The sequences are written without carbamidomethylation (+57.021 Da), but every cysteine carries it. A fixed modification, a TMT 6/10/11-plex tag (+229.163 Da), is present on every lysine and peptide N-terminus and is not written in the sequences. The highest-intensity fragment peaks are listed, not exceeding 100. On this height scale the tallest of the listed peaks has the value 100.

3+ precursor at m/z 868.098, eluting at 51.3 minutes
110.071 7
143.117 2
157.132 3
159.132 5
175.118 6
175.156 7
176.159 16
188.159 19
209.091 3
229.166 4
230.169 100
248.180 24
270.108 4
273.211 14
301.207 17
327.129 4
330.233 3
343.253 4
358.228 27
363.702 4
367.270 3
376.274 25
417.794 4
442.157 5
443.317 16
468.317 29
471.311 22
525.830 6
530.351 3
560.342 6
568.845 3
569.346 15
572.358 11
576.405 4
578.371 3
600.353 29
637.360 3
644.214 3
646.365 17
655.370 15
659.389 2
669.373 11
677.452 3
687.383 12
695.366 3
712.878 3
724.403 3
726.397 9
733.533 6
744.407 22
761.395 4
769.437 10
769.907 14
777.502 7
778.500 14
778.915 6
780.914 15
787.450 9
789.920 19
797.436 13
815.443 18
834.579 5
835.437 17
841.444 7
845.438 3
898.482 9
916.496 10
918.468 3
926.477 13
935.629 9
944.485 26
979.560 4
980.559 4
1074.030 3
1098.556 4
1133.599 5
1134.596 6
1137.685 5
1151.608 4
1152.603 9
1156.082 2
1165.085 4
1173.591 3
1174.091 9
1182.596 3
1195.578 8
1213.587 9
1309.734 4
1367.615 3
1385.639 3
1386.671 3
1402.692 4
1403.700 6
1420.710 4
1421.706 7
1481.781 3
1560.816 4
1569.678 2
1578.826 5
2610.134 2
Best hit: AGLES[Phospho]GAEPGDGDSDTTKK
Match probability: 0.50
Runners-up: AGLESGAEPGDGDS[Phospho]DTTKK (prob. 0.45)
Too few site-determining ions to place the modification firmly.
Protein: H/ACA ribonucleoprotein complex subunit DKC1 (DKC1, O60832)
Observed mass: 2601.272 Da
Peaks accounted for (first sequence):
376.274 → y1
733.533 → y2
367.270 → y2 2+
834.579 → y3
417.794 → y3 2+
935.629 → y4
468.317 → y4 2+
525.830 → y5 2+
1137.685 → y6
569.346 → y6 2+
1309.734 → y8
655.370 → y8 2+
712.878 → y9 2+
1481.781 → y10
1578.826 → y11
789.920 → y11 2+
918.468 → y14 2+
301.207 → b1
358.228 → b2
471.311 → b3
600.353 → b4
560.342 → y6-H2O 2+
646.365 → y8-H2O 2+
1560.816 → y11-H2O
780.914 → y11-H2O 2+
845.438 → y12-H2O 2+
669.373 → b5-H3PO4
726.397 → b6-H3PO4
797.436 → b7-H3PO4
926.477 → b8-H3PO4
1195.578 → b11-H3PO4
1367.615 → b13-H3PO4
1569.678 → b15-H3PO4
273.211 → a1
330.233 → a2
443.317 → a3
572.358 → a4
835.437 → precursor-H3PO4 3+
270.108 → internal PGD
327.129 → internal PGDG
442.157 → internal PGDGD
230.169 → tag ion

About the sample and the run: Sample species: Homo sapiens. Sample conditions: strain: KKU-213; material: biliary tract cancer cells; extract: IMAC phosphopeptide enrichment. Protein cleavage by trypsin. Tandem mass spectra were obtained on Q Exactive.